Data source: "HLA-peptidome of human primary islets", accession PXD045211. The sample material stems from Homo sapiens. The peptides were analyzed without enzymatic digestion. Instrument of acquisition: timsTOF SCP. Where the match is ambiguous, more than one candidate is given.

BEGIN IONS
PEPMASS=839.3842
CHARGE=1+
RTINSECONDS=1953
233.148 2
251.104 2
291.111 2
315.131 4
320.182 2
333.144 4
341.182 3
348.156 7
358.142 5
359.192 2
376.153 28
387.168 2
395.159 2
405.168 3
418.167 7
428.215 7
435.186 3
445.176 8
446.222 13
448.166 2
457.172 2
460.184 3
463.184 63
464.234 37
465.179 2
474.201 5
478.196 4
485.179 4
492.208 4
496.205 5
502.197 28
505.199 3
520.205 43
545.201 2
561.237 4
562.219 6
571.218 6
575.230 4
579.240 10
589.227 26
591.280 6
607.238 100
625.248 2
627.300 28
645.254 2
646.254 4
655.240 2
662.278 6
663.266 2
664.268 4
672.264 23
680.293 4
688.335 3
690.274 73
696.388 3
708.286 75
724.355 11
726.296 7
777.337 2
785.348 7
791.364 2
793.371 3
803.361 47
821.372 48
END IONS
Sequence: DPYSGSTI
Certainty: near certain, 99%
Chemical formula: C36H54N8O15 | Explained intensity: 75% | Bond coverage: 7 of 7 | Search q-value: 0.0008 | Neutral mass: 838.377 Da
Fragment assignments: 233.148: y2 | 251.104: int YS | 320.182: y3 | 333.144: int SGST | 348.156: a3 | 359.192: y4-H2O | 376.153: b3 | 395.159: int YSGS | 435.186: a4 | 445.176: b4-H2O | 446.222: y5-H2O | 463.184: b4 | 464.234: y5 | 492.208: a5 | 502.197: b5-H2O | 520.205: b5 | 579.240: a6 | 589.227: b6-H2O | 607.238: b6 | 627.300: y6 | 680.293: a7 | 690.274: b7-H2O | 708.286: b7 | 724.355: y7 | 821.372: prec-H2O